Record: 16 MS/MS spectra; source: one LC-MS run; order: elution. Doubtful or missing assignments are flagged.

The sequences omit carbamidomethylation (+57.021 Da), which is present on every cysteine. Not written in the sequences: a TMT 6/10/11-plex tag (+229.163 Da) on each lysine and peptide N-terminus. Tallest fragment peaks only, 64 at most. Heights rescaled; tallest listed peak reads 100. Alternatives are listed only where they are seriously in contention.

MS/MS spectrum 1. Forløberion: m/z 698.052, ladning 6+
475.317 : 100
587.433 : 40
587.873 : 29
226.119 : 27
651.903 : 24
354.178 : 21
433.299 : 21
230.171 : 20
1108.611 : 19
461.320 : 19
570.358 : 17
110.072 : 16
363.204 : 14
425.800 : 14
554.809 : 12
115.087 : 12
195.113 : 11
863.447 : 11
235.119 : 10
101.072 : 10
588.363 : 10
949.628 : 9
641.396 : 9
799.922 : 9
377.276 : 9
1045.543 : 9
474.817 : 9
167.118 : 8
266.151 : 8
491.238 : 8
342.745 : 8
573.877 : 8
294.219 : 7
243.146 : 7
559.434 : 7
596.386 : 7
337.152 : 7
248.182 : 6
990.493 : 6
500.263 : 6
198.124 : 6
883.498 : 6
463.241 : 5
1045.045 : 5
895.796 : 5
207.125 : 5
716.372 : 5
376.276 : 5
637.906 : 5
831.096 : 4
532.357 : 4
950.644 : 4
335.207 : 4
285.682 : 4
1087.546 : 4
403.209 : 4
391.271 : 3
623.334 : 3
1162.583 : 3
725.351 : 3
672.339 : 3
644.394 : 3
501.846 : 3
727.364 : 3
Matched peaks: 376.28 [y1], 433.30 [y2], 570.36 [y3], 285.68 [y3++], 641.40 [y4], 883.50 [y6], 1108.61 [y8], 554.81 [y8++], 623.33 [y9++], 799.92 [y12++], 1045.05 [y16++], 831.10 [y20+++], 863.45 [y21+++], 895.80 [y22+++], 587.43 [b1], 294.22 [b1++], 342.75 [b2++], 391.27 [b3++], 949.63 [b5], 475.32 [b5++], 587.87 [b7++], 651.90 [b8++], 559.43 [a1], 167.12 [internal PP-CO], 195.11 [internal PP], 198.12 [internal PQ-CO], 207.13 [internal PH-CO], 226.12 [internal PQ], 235.12 [internal PH], 266.15 [internal PPA], 354.18 [internal PQQ], 363.20 [internal PPPA], 403.21 [internal PAPH], 491.24 [internal HPQQ], 500.26 [internal PPAPH], 725.35 [internal PHPQQH], 101.07 [immonium Q], 110.07 [immonium H], 230.17 [whole tag], 1045.54 [y16++ M+1]
Match: KPPPAPQQPPPPPAPHPQQHPQQHPQNQAHGK as its M+2 isotope [85%]; KPPPAPQQPPPPPAPHPQQ(+0.98)HPQQHPQNQAHGK as its M+1 isotope [5%]; KPPPAPQQPPPPPAPHPQ(+0.98)QHPQQHPQNQAHGK as its M+1 isotope [5%]

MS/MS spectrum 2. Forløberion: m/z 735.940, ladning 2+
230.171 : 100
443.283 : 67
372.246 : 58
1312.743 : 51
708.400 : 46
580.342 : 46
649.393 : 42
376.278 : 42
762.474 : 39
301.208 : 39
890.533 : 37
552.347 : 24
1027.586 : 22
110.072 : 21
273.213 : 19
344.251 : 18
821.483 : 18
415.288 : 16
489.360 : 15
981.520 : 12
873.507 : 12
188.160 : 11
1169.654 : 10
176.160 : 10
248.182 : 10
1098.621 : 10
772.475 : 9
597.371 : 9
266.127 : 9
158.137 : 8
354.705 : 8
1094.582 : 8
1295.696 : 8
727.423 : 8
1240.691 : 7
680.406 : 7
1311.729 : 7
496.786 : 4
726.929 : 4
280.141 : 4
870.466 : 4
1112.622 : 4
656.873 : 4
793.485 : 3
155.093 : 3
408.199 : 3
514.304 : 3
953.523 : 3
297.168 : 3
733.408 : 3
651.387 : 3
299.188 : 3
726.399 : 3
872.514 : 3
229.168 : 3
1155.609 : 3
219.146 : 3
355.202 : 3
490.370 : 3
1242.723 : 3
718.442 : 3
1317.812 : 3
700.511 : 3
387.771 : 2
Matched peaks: 376.28 [y1], 489.36 [y2], 649.39 [y3], 762.47 [y4], 890.53 [y5], 1027.59 [y6], 514.30 [y6++], 1098.62 [y7], 1169.65 [y8], 301.21 [b1], 372.25 [b2], 443.28 [b3], 580.34 [b4], 708.40 [b5], 354.71 [b5++], 821.48 [b6], 981.52 [b7], 1094.58 [b8], 873.51 [y5-NH3], 273.21 [a1], 344.25 [a2], 415.29 [a3], 552.35 [a4], 680.41 [a5], 793.49 [a6], 953.52 [a7], 726.93 [precursor-NH3++], 266.13 [internal HQ], 280.14 [internal AAH], 408.20 [internal AAHQ], 110.07 [immonium H], 230.17 [whole tag]
Match: AAAHQLCLK as its M+1 isotope [99%]

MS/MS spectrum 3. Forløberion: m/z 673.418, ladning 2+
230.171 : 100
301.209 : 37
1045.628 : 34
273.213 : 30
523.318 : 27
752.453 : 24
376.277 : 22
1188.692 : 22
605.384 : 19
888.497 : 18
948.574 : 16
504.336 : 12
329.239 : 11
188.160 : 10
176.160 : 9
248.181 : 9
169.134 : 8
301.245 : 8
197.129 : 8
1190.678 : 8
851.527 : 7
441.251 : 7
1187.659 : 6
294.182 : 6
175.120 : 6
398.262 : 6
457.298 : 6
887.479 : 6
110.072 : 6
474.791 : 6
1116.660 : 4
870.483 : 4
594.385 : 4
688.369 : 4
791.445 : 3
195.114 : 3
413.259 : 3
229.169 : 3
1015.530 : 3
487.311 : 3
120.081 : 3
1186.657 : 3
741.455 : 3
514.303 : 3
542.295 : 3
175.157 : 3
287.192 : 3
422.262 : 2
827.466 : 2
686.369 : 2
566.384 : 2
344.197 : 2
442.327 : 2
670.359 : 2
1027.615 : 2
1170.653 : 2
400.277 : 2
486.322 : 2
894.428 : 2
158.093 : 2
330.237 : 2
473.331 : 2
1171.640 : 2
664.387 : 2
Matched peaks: 376.28 [y1], 504.34 [y2], 605.38 [y3], 752.45 [y4], 851.53 [y5], 948.57 [y6], 474.79 [y6++], 1045.63 [y7], 523.32 [y7++], 301.21 [b1], 398.26 [b2], 594.39 [b4], 741.46 [b5], 486.32 [y2-H2O], 487.31 [y2-NH3], 1027.62 [y7-H2O], 273.21 [a1], 566.38 [a4], 169.13 [internal PV-CO], 195.11 [internal PP], 197.13 [internal PV], 294.18 [internal PPV], 344.20 [internal PVF], 441.25 [internal PPVF], 542.30 [internal PPVFT], 670.36 [internal PPVFTQ], 120.08 [immonium F], 230.17 [whole tag]
Match: APPVFTQK [99%]

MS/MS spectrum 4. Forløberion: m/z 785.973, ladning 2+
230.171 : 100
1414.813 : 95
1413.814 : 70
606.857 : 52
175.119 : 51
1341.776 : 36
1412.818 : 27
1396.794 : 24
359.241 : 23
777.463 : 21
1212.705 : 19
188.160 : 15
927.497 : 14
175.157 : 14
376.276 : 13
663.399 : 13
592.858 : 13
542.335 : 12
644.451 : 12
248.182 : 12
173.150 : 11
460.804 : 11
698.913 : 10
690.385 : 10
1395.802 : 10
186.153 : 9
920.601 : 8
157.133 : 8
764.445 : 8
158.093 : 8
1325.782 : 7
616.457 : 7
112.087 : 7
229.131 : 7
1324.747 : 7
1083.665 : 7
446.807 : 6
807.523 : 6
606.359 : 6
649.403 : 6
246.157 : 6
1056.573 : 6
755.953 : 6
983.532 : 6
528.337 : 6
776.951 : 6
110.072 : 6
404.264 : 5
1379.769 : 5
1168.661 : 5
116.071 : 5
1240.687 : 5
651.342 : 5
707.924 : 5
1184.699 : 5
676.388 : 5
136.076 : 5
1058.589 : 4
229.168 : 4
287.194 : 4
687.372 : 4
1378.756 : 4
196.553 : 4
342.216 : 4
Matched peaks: 175.12 [y1], 246.16 [y2], 359.24 [y3], 651.34 [y5], 927.50 [y7], 287.19 [b1], 644.45 [b2], 807.52 [b3], 920.60 [b4], 460.80 [b4++], 1083.67 [b5], 542.34 [b5++], 1212.71 [b6], 606.86 [b6++], 1325.78 [b7], 663.40 [b7++], 698.91 [b8++], 158.09 [y1-NH3], 229.13 [y2-NH3], 342.22 [y3-NH3], 616.46 [a2], 777.46 [precursor-NH3++], 112.09 [immonium R-NH3], 136.08 [immonium Y], 230.17 [whole tag]
Match: GKYLYEIAR [99%]

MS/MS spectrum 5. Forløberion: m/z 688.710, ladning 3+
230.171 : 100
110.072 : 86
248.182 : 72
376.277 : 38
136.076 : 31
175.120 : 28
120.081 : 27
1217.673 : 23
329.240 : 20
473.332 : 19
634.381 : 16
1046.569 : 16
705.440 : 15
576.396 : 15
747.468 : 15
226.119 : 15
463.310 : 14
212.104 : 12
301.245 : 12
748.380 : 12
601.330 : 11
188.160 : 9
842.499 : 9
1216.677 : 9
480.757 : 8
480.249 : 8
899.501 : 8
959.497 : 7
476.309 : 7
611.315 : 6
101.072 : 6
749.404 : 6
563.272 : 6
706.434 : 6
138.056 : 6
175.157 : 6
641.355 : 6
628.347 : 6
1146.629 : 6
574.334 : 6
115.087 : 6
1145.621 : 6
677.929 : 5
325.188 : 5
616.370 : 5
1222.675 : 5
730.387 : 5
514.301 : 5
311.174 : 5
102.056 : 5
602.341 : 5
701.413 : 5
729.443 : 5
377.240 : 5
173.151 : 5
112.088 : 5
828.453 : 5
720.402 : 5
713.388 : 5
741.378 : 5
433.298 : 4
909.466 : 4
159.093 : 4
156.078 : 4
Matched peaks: 376.28 [y1], 463.31 [y2], 576.40 [y3], 705.44 [y4], 842.50 [y5], 377.24 [b1], 514.30 [b2], 601.33 [b3], 959.50 [b6], 480.25 [b6++], 611.32 [b8++], 730.39 [b4-H2O], 311.17 [internal PNV], 102.06 [immonium E], 110.07 [immonium H], 120.08 [immonium F], 136.08 [immonium Y], 230.17 [whole tag]
Match: FHSFPNVYHELSK as its M+1 isotope [99%]

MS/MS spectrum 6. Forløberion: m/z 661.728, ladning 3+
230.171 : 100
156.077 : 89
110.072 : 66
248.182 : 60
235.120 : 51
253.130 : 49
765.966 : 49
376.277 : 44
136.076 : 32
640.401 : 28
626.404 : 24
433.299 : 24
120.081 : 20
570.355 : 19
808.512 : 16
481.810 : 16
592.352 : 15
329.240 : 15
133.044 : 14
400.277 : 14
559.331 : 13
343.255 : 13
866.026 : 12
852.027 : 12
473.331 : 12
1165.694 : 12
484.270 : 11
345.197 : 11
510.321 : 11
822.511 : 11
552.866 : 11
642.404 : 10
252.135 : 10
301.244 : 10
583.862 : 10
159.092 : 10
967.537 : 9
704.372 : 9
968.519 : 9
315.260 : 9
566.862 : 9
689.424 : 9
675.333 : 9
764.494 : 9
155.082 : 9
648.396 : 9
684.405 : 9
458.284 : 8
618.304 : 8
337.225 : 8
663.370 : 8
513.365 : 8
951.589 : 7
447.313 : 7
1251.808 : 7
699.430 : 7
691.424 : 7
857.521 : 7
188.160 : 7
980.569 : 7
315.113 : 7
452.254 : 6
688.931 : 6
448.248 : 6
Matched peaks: 156.08 [y1], 253.13 [y2], 704.37 [y7], 329.24 [b1], 400.28 [b2], 513.37 [b3], 642.40 [b4], 699.43 [b5], 583.86 [b9++], 640.40 [b10++], 688.93 [b11++], 765.97 [b13++], 822.51 [b14++], 866.03 [b15++], 235.12 [y2-H2O], 951.59 [b7-NH3], 301.24 [a1], 252.14 [internal PPG], 452.25 [internal PPGIS], 110.07 [immonium H], 230.17 [whole tag]
Match: VALEGLRPTIPPGISPH [99%]

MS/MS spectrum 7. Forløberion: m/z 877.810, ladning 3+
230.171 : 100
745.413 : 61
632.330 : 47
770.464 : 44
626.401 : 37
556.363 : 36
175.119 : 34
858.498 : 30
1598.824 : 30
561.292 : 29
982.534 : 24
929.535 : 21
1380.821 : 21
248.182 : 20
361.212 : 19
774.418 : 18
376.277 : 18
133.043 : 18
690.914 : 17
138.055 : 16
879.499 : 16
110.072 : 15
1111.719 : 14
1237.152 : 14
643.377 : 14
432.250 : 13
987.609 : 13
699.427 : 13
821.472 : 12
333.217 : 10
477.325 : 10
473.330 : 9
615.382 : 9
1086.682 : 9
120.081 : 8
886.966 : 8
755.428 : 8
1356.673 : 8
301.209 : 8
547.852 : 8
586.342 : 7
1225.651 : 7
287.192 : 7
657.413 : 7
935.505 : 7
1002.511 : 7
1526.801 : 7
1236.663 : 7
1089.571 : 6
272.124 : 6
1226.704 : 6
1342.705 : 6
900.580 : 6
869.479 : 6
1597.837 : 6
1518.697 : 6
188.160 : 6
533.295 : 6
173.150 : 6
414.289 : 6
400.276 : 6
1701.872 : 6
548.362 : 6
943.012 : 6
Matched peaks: 175.12 [y1], 626.40 [y6], 1111.72 [y8], 556.36 [y8++], 1380.82 [y11], 690.91 [y11++], 943.01 [y15++], 361.21 [b1], 432.25 [b2], 561.29 [b3], 632.33 [b4], 745.41 [b5], 858.50 [b6], 929.54 [b7], 1089.57 [b8], 1518.70 [b12], 1002.51 [b14++], 547.85 [y8-NH3++], 333.22 [a1], 533.30 [a3], 272.12 [internal AEA], 755.43 [internal PGDQK], 133.04 [immonium C(cam)], 230.17 [whole tag]
Match: MAEALLACCPGDQKPGILAR as its M+2 isotope [99%]

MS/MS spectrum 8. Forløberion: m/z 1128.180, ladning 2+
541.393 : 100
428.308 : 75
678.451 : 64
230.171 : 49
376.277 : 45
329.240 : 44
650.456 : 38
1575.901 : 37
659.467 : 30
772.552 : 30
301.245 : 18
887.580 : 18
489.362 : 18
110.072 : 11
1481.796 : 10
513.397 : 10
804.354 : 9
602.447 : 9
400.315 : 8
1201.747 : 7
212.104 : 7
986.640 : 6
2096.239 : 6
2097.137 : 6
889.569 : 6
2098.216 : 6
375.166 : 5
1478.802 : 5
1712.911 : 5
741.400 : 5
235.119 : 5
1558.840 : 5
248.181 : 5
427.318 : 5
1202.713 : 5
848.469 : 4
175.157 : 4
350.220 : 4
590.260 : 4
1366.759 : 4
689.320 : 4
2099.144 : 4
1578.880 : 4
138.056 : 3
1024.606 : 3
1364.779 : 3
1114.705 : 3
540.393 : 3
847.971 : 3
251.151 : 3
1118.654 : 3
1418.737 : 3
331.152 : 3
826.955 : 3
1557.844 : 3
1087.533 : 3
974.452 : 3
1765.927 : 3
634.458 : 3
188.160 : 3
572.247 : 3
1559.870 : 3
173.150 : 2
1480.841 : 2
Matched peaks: 376.28 [y1], 489.36 [y2], 602.45 [y3], 659.47 [y4], 772.55 [y5], 887.58 [y6], 986.64 [y7], 1114.71 [y8], 1201.75 [y9], 1575.90 [y12], 329.24 [b1], 428.31 [b2], 541.39 [b3], 678.45 [b4], 1481.80 [b11], 741.40 [b11++], 847.97 [y13-H2O++], 848.47 [y13-NH3++], 301.25 [a1], 400.32 [a2], 513.40 [a3], 650.46 [a4], 1118.65 [precursor-NH3++], 212.10 [internal PN], 235.12 [internal HP], 251.15 [internal LH], 350.22 [internal VLH], 375.17 [internal PNY], 590.26 [internal PNYSQ], 110.07 [immonium H], 230.17 [whole tag]
Match: VVLHPNYSQVDIGLIK as its M+2 isotope [99%]

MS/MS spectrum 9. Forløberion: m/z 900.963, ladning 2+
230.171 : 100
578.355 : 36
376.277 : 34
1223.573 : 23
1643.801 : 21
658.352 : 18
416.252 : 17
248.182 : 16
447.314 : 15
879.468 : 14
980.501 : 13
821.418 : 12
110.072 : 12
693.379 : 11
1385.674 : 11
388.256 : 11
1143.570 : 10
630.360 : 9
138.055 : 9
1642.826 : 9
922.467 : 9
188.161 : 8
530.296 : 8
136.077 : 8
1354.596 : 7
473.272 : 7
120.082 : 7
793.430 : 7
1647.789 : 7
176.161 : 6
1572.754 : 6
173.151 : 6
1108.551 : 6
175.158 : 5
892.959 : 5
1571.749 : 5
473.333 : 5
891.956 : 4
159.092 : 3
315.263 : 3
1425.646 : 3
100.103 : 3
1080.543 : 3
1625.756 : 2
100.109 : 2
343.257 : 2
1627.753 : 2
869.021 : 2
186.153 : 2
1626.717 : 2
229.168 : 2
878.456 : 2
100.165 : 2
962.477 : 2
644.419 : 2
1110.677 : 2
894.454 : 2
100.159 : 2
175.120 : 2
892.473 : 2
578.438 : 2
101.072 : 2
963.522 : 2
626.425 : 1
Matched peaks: 376.28 [y1], 447.31 [y2], 578.36 [y3], 693.38 [y4], 879.47 [y5], 980.50 [y6], 1143.57 [y7], 1385.67 [y10], 416.25 [b1], 473.27 [b2], 530.30 [b3], 658.35 [b4], 821.42 [b5], 922.47 [b6], 1108.55 [b7], 1223.57 [b8], 1354.60 [b9], 1425.65 [b10], 388.26 [a1], 630.36 [a4], 1080.54 [a7], 891.96 [precursor-H2O++], 101.07 [immonium Q], 136.08 [immonium Y], 159.09 [immonium W], 230.17 [whole tag]
Match: WGGQYTWDMAK [99%]

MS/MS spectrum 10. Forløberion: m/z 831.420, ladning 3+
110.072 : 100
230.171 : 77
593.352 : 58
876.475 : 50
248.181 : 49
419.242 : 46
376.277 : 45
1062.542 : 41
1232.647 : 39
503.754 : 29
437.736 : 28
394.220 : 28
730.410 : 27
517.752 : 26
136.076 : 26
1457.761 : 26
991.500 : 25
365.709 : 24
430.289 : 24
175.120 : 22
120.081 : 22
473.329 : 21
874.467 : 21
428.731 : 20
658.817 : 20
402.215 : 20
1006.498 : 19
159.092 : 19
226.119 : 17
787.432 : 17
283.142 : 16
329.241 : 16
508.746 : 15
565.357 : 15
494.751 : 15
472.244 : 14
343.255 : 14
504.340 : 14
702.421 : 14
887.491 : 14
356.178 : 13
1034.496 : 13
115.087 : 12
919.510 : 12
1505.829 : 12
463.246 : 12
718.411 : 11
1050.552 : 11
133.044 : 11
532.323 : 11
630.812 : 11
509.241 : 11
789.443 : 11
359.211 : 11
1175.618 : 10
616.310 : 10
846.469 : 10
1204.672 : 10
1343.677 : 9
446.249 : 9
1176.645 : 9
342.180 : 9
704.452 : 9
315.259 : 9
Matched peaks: 175.12 [y1], 419.24 [y3], 532.32 [y4], 718.41 [y5], 789.44 [y6], 876.48 [y7], 991.50 [y8], 1062.54 [y9], 1175.62 [y10], 1232.65 [y11], 1457.76 [y13], 343.26 [b1], 430.29 [b2], 593.35 [b3], 730.41 [b4], 365.71 [b4++], 787.43 [b5], 394.22 [b5++], 874.47 [b6], 437.74 [b6++], 1034.50 [b7], 517.75 [b7++], 658.82 [b10++], 402.22 [y3-NH3], 1343.68 [y12-NH3], 428.73 [b6-H2O++], 508.75 [b7-H2O++], 315.26 [a1], 565.36 [a3], 846.47 [a6], 1006.50 [a7], 226.12 [internal PQ], 283.14 [internal PQG], 110.07 [immonium H], 120.08 [immonium F], 133.04 [immonium C(cam)], 136.08 [immonium Y], 159.09 [immonium W], 230.17 [whole tag]
Match: ISYHGSCPQGLADSAWIPFR as its M+1 isotope [99%]

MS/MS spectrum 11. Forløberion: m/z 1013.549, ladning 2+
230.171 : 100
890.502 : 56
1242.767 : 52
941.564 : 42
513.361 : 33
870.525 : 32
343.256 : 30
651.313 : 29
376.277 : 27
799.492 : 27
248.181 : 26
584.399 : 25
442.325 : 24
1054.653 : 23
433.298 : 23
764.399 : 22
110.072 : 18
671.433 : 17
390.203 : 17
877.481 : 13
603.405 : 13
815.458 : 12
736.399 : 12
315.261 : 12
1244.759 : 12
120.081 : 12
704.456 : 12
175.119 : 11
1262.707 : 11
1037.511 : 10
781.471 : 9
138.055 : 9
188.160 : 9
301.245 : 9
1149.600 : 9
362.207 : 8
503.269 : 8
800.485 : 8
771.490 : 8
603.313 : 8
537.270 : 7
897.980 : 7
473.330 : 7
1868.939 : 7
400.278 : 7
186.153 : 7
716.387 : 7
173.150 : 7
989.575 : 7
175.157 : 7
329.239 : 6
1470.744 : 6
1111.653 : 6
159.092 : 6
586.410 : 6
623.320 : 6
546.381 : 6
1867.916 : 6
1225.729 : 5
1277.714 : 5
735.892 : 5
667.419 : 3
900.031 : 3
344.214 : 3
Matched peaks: 376.28 [y1], 433.30 [y2], 546.38 [y3], 603.41 [y4], 704.46 [y5], 890.50 [y7], 989.58 [y8], 1149.60 [y9], 1262.71 [y10], 390.20 [b1], 537.27 [b2], 651.31 [b3], 764.40 [b4], 877.48 [b5], 1037.51 [b6], 736.40 [y12-H2O++], 362.21 [a1], 623.32 [a3], 120.08 [immonium F], 230.17 [whole tag]
Match: CFNILCVGETGIGK [60%]; CFNILCVGETGLGK [40%]

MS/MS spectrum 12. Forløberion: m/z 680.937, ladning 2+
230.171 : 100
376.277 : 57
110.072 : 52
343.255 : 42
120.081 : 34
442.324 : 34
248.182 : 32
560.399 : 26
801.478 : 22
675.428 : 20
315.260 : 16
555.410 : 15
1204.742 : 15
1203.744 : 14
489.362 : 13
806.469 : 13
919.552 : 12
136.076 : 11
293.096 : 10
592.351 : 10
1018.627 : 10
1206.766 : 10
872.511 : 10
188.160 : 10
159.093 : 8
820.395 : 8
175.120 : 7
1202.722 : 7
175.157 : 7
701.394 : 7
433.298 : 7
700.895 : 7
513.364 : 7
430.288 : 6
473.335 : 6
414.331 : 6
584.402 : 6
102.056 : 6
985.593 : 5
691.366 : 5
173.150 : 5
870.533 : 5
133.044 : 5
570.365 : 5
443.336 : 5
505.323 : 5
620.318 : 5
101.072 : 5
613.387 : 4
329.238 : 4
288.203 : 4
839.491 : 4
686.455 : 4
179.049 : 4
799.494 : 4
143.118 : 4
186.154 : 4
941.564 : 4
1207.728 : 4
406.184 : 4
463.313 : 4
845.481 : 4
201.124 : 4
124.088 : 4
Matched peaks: 376.28 [y1], 489.36 [y2], 560.40 [y3], 675.43 [y4], 806.47 [y5], 919.55 [y6], 1018.63 [y7], 343.26 [b1], 442.32 [b2], 555.41 [b3], 686.46 [b4], 801.48 [b5], 872.51 [b6], 985.59 [b7], 315.26 [a1], 414.33 [a2], 230.17 [whole tag]
Match: LVIMDALK [99%]

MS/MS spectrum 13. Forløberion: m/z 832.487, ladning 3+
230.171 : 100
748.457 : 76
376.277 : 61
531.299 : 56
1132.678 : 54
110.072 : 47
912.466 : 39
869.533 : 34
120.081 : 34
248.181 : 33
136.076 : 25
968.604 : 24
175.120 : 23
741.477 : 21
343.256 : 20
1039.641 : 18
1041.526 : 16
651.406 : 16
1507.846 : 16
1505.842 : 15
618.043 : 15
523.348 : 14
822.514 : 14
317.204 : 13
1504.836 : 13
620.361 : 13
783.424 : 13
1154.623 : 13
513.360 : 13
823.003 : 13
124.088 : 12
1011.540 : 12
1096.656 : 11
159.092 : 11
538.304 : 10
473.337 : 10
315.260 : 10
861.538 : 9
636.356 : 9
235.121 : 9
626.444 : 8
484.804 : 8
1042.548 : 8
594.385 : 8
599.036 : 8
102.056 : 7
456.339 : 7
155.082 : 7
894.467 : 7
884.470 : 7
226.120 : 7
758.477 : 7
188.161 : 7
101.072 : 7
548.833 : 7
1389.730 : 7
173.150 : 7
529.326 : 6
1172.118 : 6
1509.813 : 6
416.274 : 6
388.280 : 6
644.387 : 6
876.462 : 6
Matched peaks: 376.28 [y1], 343.26 [b1], 456.34 [b2], 513.36 [b3], 626.44 [b4], 1011.54 [y13-NH3++], 315.26 [a1], 102.06 [immonium E], 230.17 [whole tag]
Match: LLGITKECVM(+15.99)RVDEK as its M+1 isotope [75%]; something else [25%]

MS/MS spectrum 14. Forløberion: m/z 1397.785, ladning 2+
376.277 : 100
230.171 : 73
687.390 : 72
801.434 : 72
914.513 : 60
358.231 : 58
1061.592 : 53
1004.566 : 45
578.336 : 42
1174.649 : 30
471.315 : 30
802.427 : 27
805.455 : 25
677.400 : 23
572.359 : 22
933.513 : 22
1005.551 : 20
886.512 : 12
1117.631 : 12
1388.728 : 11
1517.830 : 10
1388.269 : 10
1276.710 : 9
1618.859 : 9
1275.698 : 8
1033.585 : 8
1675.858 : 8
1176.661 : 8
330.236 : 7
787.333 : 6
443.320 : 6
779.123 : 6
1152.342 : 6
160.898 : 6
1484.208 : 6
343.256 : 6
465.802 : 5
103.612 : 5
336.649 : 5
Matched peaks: 376.28 [y1], 578.34 [y3], 677.40 [y4], 805.46 [y5], 933.51 [y6], 1004.57 [y7], 1117.63 [y8], 1517.83 [y12], 1618.86 [y13], 358.23 [b1], 471.32 [b2], 572.36 [b3], 687.39 [b4], 801.43 [b5], 914.51 [b6], 1061.59 [b7], 1174.65 [b8], 1275.70 [b9], 330.24 [a1], 443.32 [a2], 1033.59 [a7], 1388.27 [precursor-NH3++], 230.17 [whole tag], 1276.71 [b9 M+1]
Match: QITDNIFLTTAEVIAQQVSDK as its M+2 isotope [99%]

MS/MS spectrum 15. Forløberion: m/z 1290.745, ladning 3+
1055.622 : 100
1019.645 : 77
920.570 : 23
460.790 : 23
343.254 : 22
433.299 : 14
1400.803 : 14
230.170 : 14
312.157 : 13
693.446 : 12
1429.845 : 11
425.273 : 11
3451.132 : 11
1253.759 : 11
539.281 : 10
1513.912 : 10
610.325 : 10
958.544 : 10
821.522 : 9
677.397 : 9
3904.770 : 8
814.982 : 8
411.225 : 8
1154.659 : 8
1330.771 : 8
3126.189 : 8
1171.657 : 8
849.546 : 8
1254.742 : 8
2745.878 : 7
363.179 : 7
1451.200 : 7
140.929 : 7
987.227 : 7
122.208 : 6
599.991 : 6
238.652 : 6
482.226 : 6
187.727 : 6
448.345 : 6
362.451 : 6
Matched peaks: 433.30 [y2], 693.45 [y4], 821.52 [y5], 1055.62 [y7], 1253.76 [y9], 1400.80 [y10], 1513.91 [y11], 343.25 [b1], 849.55 [b6], 920.57 [b7], 1019.65 [b8], 1330.77 [b11], 1429.85 [b12], 312.16 [internal VPD], 363.18 [internal PHQ], 411.23 [internal VPDV], 539.28 [internal PDVVQ], 230.17 [whole tag]
Match: LPPNVVAVPDVVQAAEDADILIFVVPHQFIGK as its M+1 isotope [90%]

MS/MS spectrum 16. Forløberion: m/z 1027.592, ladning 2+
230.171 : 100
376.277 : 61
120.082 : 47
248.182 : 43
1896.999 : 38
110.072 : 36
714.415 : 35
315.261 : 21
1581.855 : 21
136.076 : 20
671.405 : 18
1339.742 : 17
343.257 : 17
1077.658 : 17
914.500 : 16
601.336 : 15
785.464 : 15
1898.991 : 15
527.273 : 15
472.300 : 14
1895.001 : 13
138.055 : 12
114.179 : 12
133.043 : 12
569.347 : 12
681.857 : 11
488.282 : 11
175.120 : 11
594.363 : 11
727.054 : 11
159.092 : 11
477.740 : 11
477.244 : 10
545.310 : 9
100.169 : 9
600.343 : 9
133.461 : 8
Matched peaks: 175.12 [y1], 569.35 [y5], 1339.74 [y13], 1581.86 [y15], 343.26 [b1], 472.30 [b2], 601.34 [b3], 714.42 [b4], 785.46 [b5], 914.50 [b6], 315.26 [a1], 230.17 [whole tag]
Match: LEEIAELVASSLPSPLR as its M+1 isotope [99%]

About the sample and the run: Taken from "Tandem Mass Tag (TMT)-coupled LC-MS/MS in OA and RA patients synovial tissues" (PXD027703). Organism(s): Homo sapiens. Conditions of this sample: run type: fraction series; material: synovial tissue; mixed groups: rheumatoid arthritis pools and osteoarthritis pools; extract: high pH reversed-phase peptide fraction. Digest: trypsin. Which instrument and fragmentation? Q Exactive and HCD.